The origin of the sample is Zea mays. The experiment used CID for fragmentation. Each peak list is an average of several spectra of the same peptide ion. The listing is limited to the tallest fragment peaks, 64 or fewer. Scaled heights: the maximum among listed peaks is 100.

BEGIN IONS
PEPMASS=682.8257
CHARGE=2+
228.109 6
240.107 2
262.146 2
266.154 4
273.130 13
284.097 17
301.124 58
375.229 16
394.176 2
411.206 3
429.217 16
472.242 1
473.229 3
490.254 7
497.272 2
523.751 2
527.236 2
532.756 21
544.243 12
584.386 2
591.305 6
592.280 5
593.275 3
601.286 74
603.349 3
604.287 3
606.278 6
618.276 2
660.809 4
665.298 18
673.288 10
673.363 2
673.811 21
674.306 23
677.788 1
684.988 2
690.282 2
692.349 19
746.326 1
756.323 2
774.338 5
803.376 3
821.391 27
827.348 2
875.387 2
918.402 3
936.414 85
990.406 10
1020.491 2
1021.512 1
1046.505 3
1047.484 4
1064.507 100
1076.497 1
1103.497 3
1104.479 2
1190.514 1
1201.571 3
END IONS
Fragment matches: 262.146 [y2], 266.154 [int. HK], 273.130 [a2], 301.124 [b2], 375.229 [y3], 411.206 [y7²⁺], 429.217 [b3], 472.242 [y4-H2O], 473.229 [y4-NH3], 490.254 [y4], 523.751 [y9-H2O²⁺], 532.756 [y9²⁺], 544.243 [b4], 591.305 [y5], 592.280 [y10-H2O²⁺], 601.286 [y10²⁺], 673.288 [b5], 673.811 [parent-H2O²⁺], 674.306 [parent-NH3²⁺], 692.349 [y6], 746.326 [a6], 756.323 [b6-H2O], 774.338 [b6], 803.376 [y7-H2O], 821.391 [y7], 875.387 [b7], 918.402 [y8-H2O], 936.414 [y8], 990.406 [b8], 1046.505 [y9-H2O], 1047.484 [y9-NH3], 1064.507 [y9], 1103.497 [b9], 1190.514 [b10], 1201.571 [y10]
Match: YHKDETTDLSR
Confidence: 99%
Next best: none
Calculated monoisotopic mass: 1363.6368 Da